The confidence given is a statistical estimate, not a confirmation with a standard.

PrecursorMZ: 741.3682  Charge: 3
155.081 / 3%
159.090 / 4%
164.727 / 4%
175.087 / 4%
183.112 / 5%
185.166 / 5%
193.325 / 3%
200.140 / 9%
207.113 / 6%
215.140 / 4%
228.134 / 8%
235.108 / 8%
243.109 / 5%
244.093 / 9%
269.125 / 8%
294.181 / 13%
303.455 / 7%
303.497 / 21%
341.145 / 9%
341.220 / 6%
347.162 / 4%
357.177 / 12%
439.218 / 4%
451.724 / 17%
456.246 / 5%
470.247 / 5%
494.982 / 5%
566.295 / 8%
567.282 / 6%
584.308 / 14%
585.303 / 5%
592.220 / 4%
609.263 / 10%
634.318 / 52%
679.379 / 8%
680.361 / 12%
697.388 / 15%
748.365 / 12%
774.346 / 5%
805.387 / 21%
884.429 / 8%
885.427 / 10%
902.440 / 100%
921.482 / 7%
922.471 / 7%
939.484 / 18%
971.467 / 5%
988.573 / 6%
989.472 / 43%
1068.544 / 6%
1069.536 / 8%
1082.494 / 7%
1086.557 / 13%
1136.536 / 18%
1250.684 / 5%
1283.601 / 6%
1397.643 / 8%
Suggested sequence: QVIDQIQGGFFSPGNPNEFK, probability 99%
Modifications: none; Molecular formula: C101H148N26O31; Precursor mass error: +1.1 ppm; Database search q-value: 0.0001; Organism: Drosophila melanogaster; Observed mass: 2221.083 Da; Residues whose order the peaks leave open: Q1-V2, P16-E18, F19-K20
Annotated peaks:
294.181  y2
634.318  y5
748.365  y6
805.387  y7
902.440  y8
451.724  y8^2+
989.472  y9
1136.536  y10
1283.601  y11
1397.643  y13
228.134  b2
341.220  b3
456.246  b4
584.308  b5
697.388  b6
939.484  b9
1086.557  b10
884.429  y8-H2O
885.427  y8-NH3
971.467  y9-H2O
439.218  b4-NH3
566.295  b5-H2O
567.282  b5-NH3
679.379  b6-H2O
680.361  b6-NH3
921.482  b9-H2O
922.471  b9-NH3
1068.544  b10-H2O
1069.536  b10-NH3
200.140  a2
155.081  internal-PG
207.113  internal-FS-CO
235.108  internal-FS
243.109  internal-QGG
244.093  internal-DQ
269.125  internal-PGN
341.145  internal-PNE
357.177  internal-IDQ
609.263  internal-PGNPNE

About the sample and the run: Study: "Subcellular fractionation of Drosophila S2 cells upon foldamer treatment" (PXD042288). The sample analysed here came from Drosophila melanogaster. Sample conditions: material: cultured cells; medium: Schneider's Drosophila medium; time: 48 h. Proteins were subjected to digestion with trypsin. The instrument in this experiment was Q Exactive HF; ions were fragmented by HCD.